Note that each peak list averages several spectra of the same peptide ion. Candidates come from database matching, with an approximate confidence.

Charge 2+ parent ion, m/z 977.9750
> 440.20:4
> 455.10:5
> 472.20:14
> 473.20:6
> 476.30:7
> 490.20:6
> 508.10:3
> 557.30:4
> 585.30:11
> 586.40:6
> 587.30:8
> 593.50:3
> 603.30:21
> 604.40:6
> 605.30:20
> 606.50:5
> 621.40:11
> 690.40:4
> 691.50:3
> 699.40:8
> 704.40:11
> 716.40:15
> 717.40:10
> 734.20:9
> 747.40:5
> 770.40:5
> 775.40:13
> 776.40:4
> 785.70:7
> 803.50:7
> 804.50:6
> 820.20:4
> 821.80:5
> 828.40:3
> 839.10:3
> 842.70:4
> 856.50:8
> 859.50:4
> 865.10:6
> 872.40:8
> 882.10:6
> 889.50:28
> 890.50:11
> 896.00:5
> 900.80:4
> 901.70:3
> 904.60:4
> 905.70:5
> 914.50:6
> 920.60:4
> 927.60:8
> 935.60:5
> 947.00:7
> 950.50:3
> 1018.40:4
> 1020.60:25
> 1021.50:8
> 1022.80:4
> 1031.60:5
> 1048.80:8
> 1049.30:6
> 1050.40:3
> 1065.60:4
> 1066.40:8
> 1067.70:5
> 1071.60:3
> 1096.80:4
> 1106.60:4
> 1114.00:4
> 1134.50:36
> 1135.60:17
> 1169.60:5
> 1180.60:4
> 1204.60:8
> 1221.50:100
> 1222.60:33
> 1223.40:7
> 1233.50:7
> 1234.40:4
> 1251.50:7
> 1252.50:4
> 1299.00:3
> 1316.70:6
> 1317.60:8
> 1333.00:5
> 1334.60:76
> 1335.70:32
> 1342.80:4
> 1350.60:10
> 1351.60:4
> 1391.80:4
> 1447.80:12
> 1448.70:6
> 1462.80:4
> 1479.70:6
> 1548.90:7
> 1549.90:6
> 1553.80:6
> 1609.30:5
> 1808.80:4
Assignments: 476.30 = y4 | 605.30 = y5 | 704.40 = y6 | 775.40 = y7 | 889.50 = y8 | 1020.60 = y9 | 1134.50 = y10 | 1221.50 = y11 | 1334.60 = y12 | 1447.80 = y13 | 1548.90 = y14 | 508.10 = b4 | 621.40 = b5 | 734.20 = b6 | 935.60 = b8 | 1066.40 = b9 | 1180.60 = b10 | 1251.50 = b11 | 1350.60 = b12 | 1479.70 = b13 | 587.30 = y5-H2O | 872.40 = y8-NH3 | 1204.60 = y11-NH3 | 1316.70 = y12-H2O | 1317.60 = y12-NH3 | 490.20 = b4-H2O | 603.30 = b5-H2O | 716.40 = b6-H2O | 803.50 = b7-H2O | 1233.50 = b11-H2O | 776.40 = y7 M+1 | 890.50 = y8 M+1 | 1021.50 = y9 M+1 | 1135.60 = y10 M+1 | 1222.60 = y11 M+1 | 1252.50 = b11 M+1 | 1335.70 = y12 M+1 | 1351.60 = b12 M+1 | 1448.70 = y13 M+1 | 1549.90 = y14 M+1
Peptide: ENYTILSNMNAVEETVK
Probability correct: 0.99
Modified residues: none | Chemical formula: C83H135N21O31S | Calculated mass: 1953.9354 Da | Share of listed intensity explained: 67% | Protein: Aminopeptidase 1 (ape1, Q9USX1) | Residues: 172-188 | Species: Schizosaccharomyces pombe | Residues the ladder does not order: E1-Y3, E14-K17

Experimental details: Organism: Schizosaccharomyces pombe. Fragmentation used: CID. Fragments were measured at unit resolution, so match them within 0.5 m/z.